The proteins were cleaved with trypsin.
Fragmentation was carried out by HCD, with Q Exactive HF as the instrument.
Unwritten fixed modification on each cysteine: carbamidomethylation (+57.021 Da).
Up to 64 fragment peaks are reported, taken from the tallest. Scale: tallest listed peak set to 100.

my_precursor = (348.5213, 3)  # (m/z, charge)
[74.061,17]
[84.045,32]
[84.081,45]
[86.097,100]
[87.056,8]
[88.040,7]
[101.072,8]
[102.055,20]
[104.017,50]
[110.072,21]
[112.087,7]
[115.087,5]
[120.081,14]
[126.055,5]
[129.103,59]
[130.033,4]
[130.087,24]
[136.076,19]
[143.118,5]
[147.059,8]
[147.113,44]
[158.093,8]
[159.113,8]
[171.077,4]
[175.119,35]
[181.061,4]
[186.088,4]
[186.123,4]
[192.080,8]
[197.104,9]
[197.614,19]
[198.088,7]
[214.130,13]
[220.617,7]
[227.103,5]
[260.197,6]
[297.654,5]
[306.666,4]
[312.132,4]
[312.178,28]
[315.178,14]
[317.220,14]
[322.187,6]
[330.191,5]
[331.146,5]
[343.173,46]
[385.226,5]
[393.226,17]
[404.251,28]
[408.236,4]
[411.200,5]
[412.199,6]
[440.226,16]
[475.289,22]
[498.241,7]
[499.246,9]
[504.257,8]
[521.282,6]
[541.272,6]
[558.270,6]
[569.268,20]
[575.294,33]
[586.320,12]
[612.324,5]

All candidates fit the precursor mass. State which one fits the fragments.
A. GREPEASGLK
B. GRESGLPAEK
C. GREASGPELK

It is A, GREPEASGLK. The b and y ion matches total 12 for A, 4 for B and 6 for C.

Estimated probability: 99%
Peak identities:
74.061 → y1 2+
84.045 → imm(E-H2O)
84.081 → imm(K-NH3)
86.097 → imm(L/I)
102.055 → imm(E)
112.087 → imm(R-NH3)
129.103 → y1-H2O
130.087 → y1-NH3
147.113 → y1
159.113 → y3 2+
197.104 → b2-NH3
214.130 → b2
220.617 → b4 2+
227.103 → int. EP
260.197 → y2
315.178 → a3
317.220 → y3
343.173 → b3
404.251 → y4
440.226 → b4
475.289 → y5
541.272 → a5
569.268 → b5
586.320 → y6-H2O